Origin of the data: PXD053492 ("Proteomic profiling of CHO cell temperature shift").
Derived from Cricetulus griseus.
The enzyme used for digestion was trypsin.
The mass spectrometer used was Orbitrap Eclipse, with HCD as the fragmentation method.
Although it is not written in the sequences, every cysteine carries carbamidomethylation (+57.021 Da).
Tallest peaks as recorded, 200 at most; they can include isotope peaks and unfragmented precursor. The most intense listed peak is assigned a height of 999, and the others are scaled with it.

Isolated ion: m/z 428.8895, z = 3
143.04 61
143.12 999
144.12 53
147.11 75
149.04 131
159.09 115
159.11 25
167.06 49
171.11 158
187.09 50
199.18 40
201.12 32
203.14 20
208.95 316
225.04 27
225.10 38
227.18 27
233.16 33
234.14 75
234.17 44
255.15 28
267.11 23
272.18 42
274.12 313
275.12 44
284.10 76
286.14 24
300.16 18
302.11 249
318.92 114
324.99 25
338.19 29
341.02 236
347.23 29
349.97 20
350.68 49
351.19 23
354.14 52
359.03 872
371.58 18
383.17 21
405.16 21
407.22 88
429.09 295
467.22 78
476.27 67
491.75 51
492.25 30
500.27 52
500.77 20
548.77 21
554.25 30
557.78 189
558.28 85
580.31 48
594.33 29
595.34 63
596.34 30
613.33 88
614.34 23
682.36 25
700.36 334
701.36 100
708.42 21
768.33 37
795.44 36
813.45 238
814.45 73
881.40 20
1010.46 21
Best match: GLDWLSHELSK - almost certain
Modified residues: none
Formula: C58H89N15O18
Error: -3.4 ppm
Share of listed intensity explained: 57%
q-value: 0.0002
Neutral mass: 1283.647 Da
Peptide ends: one end was not made by the enzyme
Stretches of unproven order: G1-L2
Labelled peaks: 143.12 -> a2; 700.36 -> y6; 274.12 -> internal DW-CO; 302.11 -> internal DW; 813.45 -> y7; 557.78 -> y9++; 171.11 -> b2; 159.09 -> W immonium; 701.36 -> y6 13C; 613.33 -> y5; 407.22 -> y7++; 558.28 -> y9++ 13C; 467.22 -> internal LSHE; 147.11 -> y1; 234.14 -> y2; 814.45 -> y7 13C; 476.27 -> y4; 144.12 -> a2 13C; 500.27 -> y8++; 354.14 -> internal SHE; 491.75 -> y8-NH3++; 350.68 -> y6++; 275.12 -> internal DW-CO 13C; 225.10 -> internal SH; 795.44 -> y7-H2O; 201.12 -> internal LS; 492.25 -> y8-NH3++ 13C; 347.23 -> y3; 682.36 -> y6-H2O; 286.14 -> b3; 267.11 -> internal HE; 614.34 -> y5 13C; 351.19 -> y6++ 13C; 548.77 -> y9-H2O++; 500.77 -> y8++ 13C